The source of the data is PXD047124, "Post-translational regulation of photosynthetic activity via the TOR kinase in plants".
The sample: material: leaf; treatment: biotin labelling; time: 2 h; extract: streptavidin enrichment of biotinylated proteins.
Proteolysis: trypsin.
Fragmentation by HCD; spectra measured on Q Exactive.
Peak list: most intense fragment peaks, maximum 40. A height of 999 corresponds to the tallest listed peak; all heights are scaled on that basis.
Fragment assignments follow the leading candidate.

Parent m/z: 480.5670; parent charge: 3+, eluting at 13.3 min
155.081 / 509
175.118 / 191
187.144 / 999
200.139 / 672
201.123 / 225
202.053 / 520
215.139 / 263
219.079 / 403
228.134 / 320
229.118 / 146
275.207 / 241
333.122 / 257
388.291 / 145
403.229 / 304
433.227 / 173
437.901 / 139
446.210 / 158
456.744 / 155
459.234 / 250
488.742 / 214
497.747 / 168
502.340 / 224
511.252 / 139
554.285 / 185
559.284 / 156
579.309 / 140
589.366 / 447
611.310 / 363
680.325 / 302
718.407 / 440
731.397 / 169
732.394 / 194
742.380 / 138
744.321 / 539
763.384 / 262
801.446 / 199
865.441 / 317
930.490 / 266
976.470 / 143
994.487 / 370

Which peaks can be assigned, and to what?
275.207,y2 +KK
388.291,y3 +L
502.340,y4 +N
589.366,y5 +S
718.407,y6 +E
865.441,y7 +M(+15.99)
433.227,y7++
994.487,y8 +E
497.747,y8++
554.285,y9++ +L
611.310,y10++ +N
219.079,b2 +AM(+15.99)
333.122,b3 +N
446.210,b4 +L
801.446,y7-CH4SO
930.490,y8-CH4SO
976.470,y8-H2O
488.742,y8-H2O++
579.309,y10-CH4SO++
155.081,b2-CH4SO
511.252,b5-CH4SO
459.234,precursor-CH4SO+++

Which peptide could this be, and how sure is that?
AM(+15.99)NLEM(+15.99)ESNLKK
Confidence in the match: very strong

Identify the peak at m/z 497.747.
m/z 497.747 corresponds to y8++, i.e. the last 8 residues (EMESNLKK), charge 2+.

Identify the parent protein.
ATP synthase subunit beta, chloroplastic (atpB, Q3C1J5, Nicotiana sylvestris), residues 487 to 498 (not unique: other genes encoding it, 1).

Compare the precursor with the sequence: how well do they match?
Calculated m/z 480.5671 implies an error of -0.3 ppm.